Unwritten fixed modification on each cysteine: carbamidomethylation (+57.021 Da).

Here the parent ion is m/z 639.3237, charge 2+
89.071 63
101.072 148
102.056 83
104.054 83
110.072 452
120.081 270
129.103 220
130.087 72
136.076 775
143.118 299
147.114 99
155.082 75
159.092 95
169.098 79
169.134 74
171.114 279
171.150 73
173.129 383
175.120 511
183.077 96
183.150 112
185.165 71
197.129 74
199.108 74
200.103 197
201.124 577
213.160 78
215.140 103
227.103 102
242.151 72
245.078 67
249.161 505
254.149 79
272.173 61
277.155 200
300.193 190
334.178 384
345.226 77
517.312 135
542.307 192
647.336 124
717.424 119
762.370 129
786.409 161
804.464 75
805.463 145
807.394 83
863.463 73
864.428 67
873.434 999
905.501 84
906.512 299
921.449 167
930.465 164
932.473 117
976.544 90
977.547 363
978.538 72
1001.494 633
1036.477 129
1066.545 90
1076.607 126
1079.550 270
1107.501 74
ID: YLGAPELTEER
Confidence: firm, 98%
Molecular formula: C56H88N14O20
Calculated monoisotopic mass: 1276.6299 Da
Mass error: +2.3 ppm
Explained intensity: 35%
Bonds covered: 5 of 10
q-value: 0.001
Protein: Linear gramicidin synthase subunit B (lgrB1, A0ABY3YSQ8)
Peptide ends: one end was not made by the enzyme
Order not shown by the fragments: Y1-L2, P5-E6, L7-E10
Peak labels:
175.120,y1
647.336,y5
873.434,y7
1001.494,y9
277.155,b2
334.178,b3
249.161,a2
242.151,internal LGA
102.056,immonium E
136.076,immonium Y

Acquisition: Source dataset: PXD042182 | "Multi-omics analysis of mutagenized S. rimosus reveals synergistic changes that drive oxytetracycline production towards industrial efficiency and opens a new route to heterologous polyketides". The biological material was derived from Streptomyces rimosus subsp. rimosus. Sample conditions: material: cells. Digestion was done with trypsin. Note that the instrument was Q Exactive HF. Charge deconvolution was applied to those fragments whose charge was readable.